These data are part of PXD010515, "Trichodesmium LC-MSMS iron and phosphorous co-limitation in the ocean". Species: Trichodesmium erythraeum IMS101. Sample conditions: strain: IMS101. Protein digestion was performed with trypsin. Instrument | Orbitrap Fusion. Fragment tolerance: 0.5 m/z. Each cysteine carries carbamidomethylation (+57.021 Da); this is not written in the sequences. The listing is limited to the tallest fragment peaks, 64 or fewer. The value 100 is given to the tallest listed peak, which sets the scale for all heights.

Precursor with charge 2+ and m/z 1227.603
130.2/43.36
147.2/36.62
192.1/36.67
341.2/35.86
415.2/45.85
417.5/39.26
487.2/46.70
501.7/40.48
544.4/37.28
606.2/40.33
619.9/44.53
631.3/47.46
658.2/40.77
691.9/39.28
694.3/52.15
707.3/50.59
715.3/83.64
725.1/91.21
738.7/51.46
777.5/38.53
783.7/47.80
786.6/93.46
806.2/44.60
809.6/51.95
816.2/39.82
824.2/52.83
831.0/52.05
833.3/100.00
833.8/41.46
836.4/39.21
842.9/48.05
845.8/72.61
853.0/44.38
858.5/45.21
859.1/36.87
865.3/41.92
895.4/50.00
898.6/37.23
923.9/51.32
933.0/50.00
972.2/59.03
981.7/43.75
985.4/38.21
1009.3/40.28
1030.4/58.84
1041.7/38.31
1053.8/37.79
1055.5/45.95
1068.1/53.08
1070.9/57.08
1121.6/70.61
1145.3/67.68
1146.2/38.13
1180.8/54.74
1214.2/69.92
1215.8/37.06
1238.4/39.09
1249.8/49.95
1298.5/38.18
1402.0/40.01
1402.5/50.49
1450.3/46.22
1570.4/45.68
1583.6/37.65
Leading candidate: TIIHSGDNLTGEGEGDDEQIILK
Confidence: strong, 90%
Mods: none
Theoretical neutral mass: 2453.1922 Da
Bond coverage: 5 of 22
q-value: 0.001
Taxon: Trichodesmium erythraeum
Measured neutral mass: 2453.191 Da
Assignments: y1 (147.2); y7 (858.5); y9 (1030.4); b12 (1238.4); y13 (1402.5)